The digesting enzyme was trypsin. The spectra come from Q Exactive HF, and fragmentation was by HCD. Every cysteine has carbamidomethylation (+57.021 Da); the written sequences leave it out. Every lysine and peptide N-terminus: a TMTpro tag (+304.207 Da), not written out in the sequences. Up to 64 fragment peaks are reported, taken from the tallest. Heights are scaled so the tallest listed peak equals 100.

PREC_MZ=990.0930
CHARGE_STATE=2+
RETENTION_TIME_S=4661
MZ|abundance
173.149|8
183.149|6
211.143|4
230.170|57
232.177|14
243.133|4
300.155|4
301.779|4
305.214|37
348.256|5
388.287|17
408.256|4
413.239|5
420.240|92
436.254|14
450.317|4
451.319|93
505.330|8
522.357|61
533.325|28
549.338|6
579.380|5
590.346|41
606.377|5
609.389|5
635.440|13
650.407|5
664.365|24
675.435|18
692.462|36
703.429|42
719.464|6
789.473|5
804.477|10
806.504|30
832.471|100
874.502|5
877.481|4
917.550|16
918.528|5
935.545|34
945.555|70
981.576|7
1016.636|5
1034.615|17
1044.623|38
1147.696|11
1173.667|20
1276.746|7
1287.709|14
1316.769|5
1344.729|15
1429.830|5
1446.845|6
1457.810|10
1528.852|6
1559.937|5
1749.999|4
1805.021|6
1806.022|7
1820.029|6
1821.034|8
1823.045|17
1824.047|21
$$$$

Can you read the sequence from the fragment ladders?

Neutral mass 1978.171 Da (precursor m/z 990.0930, 2+).

Start at 19.018 (water plus a proton) and follow the y series from the C-terminus:
y1 451.319: +432.301 = K(+304.21)
y2 522.357: +71.038 = A
y3 635.440: +113.083 = L/I
y4 692.462: +57.022 = G
y5 806.504: +114.042 = N
y6 935.545: +129.041 = E
y7 1034.615: +99.070 = V
y8 1147.696: +113.081 = L/I
y9 1276.746: +129.050 = E
y11 1446.845: +170.099 = a gap that may be A + V, or G + L/I (this step gives no order)
y12 1559.937: +113.092 = L/I
Last y ion to whole peptide (MH+): 419.24 = D with the terminal +304.21

b ladder as read from the N-terminus, with a proton (1.007) as the base:
b1 420.240: +419.233 = D with the terminal +304.21
b2 533.325: +113.085 = L/I
b3 590.346: +57.021 = G
b4 703.429: +113.083 = L/I
b5 832.471: +129.042 = E
b6 945.555: +113.084 = L/I
b7 1044.623: +99.068 = V
b8 1173.667: +129.044 = E
b9 1287.709: +114.042 = N
b10 1344.729: +57.020 = G
b11 1457.810: +113.081 = L/I
b12 1528.852: +71.042 = A
End of the b ladder to MH+ - H2O: 432.32 = K(+304.21)

The peptide DLGLELVENGLAK is the match, with a theoretical mass of 1978.160 Da. The mass differences alone cannot distinguish L from I.

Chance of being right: 99%
Annotated peaks:
y1 +K	451.319
y2 +A	522.357
y3 +L	635.440
y4 +G	692.462
y5 +N	806.504
y6 +E	935.545
y7 +V	1034.615
y8 +L	1147.696
y9 +E	1276.746
y11 +GL	1446.845
y12 +L	1559.937
b1 +D	420.240
b2 +L	533.325
b3 +G	590.346
b4 +L	703.429
b5 +E	832.471
b6 +L	945.555
b7 +V	1044.623
b8 +E	1173.667
b9 +N	1287.709
b10 +G	1344.729
b11 +L	1457.810
b12 +A	1528.852
y4-NH3	675.435
y5-NH3	789.473
y6-NH3	918.528
y11-NH3	1429.830
a2	505.330
a5	804.477
a7	1016.636
parent-NH3 2+	981.576
int. LE	243.133
int. GLE	300.155
int. LGLE	413.239
intact tag	305.214